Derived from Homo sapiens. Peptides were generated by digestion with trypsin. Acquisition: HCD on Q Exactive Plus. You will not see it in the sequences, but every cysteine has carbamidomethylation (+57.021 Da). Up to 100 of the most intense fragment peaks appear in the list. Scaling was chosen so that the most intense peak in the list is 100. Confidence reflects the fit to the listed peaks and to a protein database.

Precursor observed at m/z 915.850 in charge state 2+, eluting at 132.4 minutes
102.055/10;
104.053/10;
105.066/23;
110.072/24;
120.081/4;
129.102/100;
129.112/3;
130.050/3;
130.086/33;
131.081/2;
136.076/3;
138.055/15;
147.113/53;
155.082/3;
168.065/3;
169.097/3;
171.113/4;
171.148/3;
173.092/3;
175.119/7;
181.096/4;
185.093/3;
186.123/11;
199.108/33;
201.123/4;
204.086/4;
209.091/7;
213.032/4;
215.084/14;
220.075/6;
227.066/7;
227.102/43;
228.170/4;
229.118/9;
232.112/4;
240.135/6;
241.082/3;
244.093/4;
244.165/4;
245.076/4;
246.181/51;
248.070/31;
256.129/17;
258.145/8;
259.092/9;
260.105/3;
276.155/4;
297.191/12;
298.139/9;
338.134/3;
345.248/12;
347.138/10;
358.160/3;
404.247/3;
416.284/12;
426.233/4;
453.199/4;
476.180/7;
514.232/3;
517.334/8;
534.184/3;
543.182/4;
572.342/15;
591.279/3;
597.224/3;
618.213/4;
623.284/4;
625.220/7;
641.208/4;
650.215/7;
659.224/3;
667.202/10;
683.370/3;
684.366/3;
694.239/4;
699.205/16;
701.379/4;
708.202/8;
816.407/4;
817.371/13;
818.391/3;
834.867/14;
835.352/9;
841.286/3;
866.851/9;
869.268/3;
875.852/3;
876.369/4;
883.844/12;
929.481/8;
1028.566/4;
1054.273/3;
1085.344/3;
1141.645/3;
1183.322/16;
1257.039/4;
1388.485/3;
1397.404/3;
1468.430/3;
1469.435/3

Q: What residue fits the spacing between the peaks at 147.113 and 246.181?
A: The spacing of 99.068 matches valine (V), whose residue mass is 99.068.

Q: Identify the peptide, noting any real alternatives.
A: (ac)-SDQDHS(ph)M(ox)DEMTAVVK
ID confidence: secure, 99%

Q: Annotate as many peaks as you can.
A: 102.06 -> a1 | 104.05 -> imm M | 110.07 -> imm H | 129.10 -> y1-H2O | 130.05 -> b1 | 130.09 -> y1-NH3 | 147.11 -> y1 | 227.07 -> b2-H2O | 228.17 -> y2-H2O | 245.08 -> b2 | 246.18 -> y2 | 345.25 -> y3 | 416.28 -> y4 | 517.33 -> y5 | 543.18 -> b9-H3PO4++ | 597.22 -> a5 | 623.28 -> y11-H3PO4++ | 625.22 -> b5 | 659.22 -> b11-H3PO4++ | 694.24 -> b6-H3PO4 | 699.21 -> b11-H2O++ | 708.20 -> b11++ | 866.85 -> parent-H3PO4++ | 883.84 -> parent-CH4SO++ | 1054.27 -> b8 | 1085.34 -> b9-H3PO4 | 1183.32 -> b9 | 1397.40 -> b11-H2O | 1468.43 -> b12-H2O | 1469.44 -> b12-NH3

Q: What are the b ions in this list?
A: b1, b2, b5, b8, b9 and b11.

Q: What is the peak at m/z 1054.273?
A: The m/z 1054.273 peak is b8, meaning the first 8 residues (SDQDHSMD), charge 1+.

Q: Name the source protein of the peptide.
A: Transcription factor Sp1 (SP1, P08047), residues 2 to 16.